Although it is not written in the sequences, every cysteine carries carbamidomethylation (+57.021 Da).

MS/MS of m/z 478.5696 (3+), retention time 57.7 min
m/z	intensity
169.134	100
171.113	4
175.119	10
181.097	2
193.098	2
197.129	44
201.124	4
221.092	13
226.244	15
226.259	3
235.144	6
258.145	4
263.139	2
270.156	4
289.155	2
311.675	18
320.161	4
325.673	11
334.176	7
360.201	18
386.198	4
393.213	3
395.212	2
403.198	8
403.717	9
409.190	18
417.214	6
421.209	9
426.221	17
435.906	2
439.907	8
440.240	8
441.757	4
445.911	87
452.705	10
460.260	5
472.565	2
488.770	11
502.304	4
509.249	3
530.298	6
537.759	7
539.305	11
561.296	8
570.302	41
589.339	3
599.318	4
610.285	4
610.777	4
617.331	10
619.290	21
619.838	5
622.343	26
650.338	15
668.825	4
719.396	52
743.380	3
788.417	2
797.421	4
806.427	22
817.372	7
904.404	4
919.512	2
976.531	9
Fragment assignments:
169.134 a2
171.113 GL internal
175.119 y1
193.098 YG-CO internal
197.129 b2
201.124 LS internal
221.092 YG internal
235.144 VY-CO internal
258.145 GLS internal
263.139 VY internal
270.156 y4²⁺
311.675 y5-H3PO4²⁺
320.161 VYG internal
334.176 YGL internal
360.201 y6-H3PO4²⁺
403.717 y7-H3PO4²⁺
409.190 y6²⁺
417.214 b4
421.209 YGLS internal
426.221 y3
445.911 p-H3PO4³⁺
452.705 y7²⁺
460.260 y8-H3PO4²⁺
472.565 p-H2O³⁺
488.770 y9-H3PO4²⁺
502.304 a5
509.249 y8²⁺
530.298 b5
537.759 y9²⁺
539.305 y4
570.302 y10-H3PO4²⁺
589.339 a6
599.318 b6-H2O
610.285 y10-H2O²⁺
610.777 y10-NH3²⁺
617.331 b6
619.290 y10²⁺
619.838 y11-H3PO4²⁺
622.343 y5-H3PO4
668.825 y11²⁺
719.396 y6-H3PO4
797.421 b8-H3PO4
806.427 y7-H3PO4
817.372 y6
904.404 y7
919.512 y8-H3PO4
976.531 y9-H3PO4
Likeliest peptide: PVYGLSPT(ph)LNHR (99%)
PTMs: phosphorylation on T8 | Theoretical neutral mass: 1432.6864 Da | Error: +0.4 ppm | Source protein: Filaggrin-like protein (PARCL, Q9C7W1) | Position in protein: 65-76 | Order taken from the database: P7-T8, N10-H11

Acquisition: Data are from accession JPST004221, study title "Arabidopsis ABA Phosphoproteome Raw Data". The specimen is from Arabidopsis thaliana. Sample conditions: strain: Col-0; genotype: wild type; material: shoot; treatment: abscisic acid (ABA); dose: 50 µM; time: 90 min; extract: phosphopeptide enrichment (HAMMOC). Proteins were proteolysed with trypsin. The spectra come from Q Exactive, and fragmentation was by HCD.